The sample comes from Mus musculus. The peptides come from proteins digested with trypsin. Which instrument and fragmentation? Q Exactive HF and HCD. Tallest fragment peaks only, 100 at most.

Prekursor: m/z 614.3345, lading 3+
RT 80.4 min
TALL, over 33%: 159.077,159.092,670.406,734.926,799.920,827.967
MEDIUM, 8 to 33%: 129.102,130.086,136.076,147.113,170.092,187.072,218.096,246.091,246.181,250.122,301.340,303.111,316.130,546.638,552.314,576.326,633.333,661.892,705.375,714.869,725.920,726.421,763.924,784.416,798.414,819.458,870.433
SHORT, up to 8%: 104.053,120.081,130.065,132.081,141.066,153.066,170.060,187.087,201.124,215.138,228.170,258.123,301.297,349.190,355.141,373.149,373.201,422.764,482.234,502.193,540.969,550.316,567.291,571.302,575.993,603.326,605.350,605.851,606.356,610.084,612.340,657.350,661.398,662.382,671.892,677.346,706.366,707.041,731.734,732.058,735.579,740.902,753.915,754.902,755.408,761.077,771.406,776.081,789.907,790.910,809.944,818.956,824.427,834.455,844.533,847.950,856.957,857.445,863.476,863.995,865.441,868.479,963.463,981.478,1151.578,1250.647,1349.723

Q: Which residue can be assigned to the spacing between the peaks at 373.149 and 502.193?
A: The match is glutamate (E): gap 129.044, residue mass 129.043.

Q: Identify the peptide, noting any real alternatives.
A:
- DAWEIPRESLRLEVK | 99%

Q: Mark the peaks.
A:
| m/z | ion |
|---|---|
| 734.926 | y12++ |
| 827.967 | y13++ |
| 159.092 | immonium W |
| 159.077 | a2 |
| 670.406 | y11++ |
| 798.414 | b13++ |
| 552.314 | y13+++ |
| 147.113 | y1 |
| 129.102 | y1-H2O |
| 187.072 | b2 |
| 726.421 | y12-NH3++ |
| 246.181 | y2 |
| 130.086 | y1-NH3 |
| 819.458 | y13-NH3++ |
| 725.920 | y12-H2O++ |
| 316.130 | int. WE |
| 661.892 | y11-NH3++ |
| 373.149 | b3 |
| 606.356 | y10-NH3++ 13C2 |
| 818.956 | y13-H2O++ |
| 575.993 | y14+++ |
| 502.193 | b4 |
| 605.851 | y10-NH3++ 13C |
| 605.350 | y10-NH3++ |
| 863.476 | y14++ |
| 201.124 | int. SL |
| 422.764 | y7++ |
| 847.950 | b14++ |
| 258.123 | int. AW |
| 677.346 | b11++ |
| 844.533 | y7 |
| 228.170 | y2-H2O |
| 789.907 | b13-NH3++ |
| 661.398 | y11-H2O++ |
| 355.141 | b3-H2O |